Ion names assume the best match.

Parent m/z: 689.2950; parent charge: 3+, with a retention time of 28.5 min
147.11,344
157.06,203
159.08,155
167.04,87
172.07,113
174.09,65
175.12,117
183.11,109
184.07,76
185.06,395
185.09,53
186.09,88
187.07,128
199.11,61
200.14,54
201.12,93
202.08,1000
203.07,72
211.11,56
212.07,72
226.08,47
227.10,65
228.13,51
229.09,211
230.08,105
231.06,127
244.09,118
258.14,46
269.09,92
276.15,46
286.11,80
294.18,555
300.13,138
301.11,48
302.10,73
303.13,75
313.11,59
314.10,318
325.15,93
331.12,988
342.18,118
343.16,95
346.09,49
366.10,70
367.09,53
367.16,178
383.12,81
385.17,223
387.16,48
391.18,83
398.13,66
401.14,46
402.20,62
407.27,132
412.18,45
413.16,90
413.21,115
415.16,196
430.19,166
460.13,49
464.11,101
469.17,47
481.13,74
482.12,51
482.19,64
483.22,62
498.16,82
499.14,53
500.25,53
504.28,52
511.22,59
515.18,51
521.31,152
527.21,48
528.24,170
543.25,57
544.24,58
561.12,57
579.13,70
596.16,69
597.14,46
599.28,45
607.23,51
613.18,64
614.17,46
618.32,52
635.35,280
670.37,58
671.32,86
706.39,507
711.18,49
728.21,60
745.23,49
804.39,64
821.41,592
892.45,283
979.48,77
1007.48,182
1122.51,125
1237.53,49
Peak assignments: y1 (147.11), DA-CO internal (159.08), NG internal (172.07), a2 (174.09), b2-H2O (184.07), b2-NH3 (185.06), AN internal (186.09), DA internal (187.07), NI-CO internal (200.14), b2 (202.08), DD-CO internal (203.07), NE-H2O internal (226.08), NI internal (228.13), NN internal (229.09), ND internal (230.08), DD internal (231.06), NE internal (244.09), NGN internal (286.11), y2 (294.18), ANN internal (300.13), DAN internal (301.11), DDA internal (302.10), a3 (303.13), b3-H2O (313.11), b3-NH3 (314.10), NEV-H2O internal (325.15), b3 (331.12), NNI internal (342.18), NEV internal (343.16), DDD internal (346.09), GNND internal (401.14), a4 (402.20), y3 (407.27), b4-H2O (412.18), b4-NH3 (413.16), DANN internal (415.16), b4 (430.19), NDDD internal (460.13), y4-NH3 (504.28), y4 (521.31), b5-NH3 (527.21), b5 (544.24), y5-NH3 (618.32), y5 (635.35), y6 (706.39), y7-NH3 (804.39), y7 (821.41), y8 (892.45), y9 (1007.48), y10 (1122.51), y11 (1237.53)
Candidates, best first:
* SNEVNGNNDDDADANNIFK (confidence 99%)
Mods: none
Elemental formula: C82H124N26O37
Calculated mass: 2064.8621 Da
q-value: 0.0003
From protein: ARS-binding factor 1 (ABF1, P14164)
Residues: 161-179

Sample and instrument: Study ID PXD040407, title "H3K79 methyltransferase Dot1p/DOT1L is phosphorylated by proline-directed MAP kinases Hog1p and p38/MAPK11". The sample is from Saccharomyces cerevisiae. Cleavage enzyme: trypsin. What were the spectra measured on? Q Exactive HF.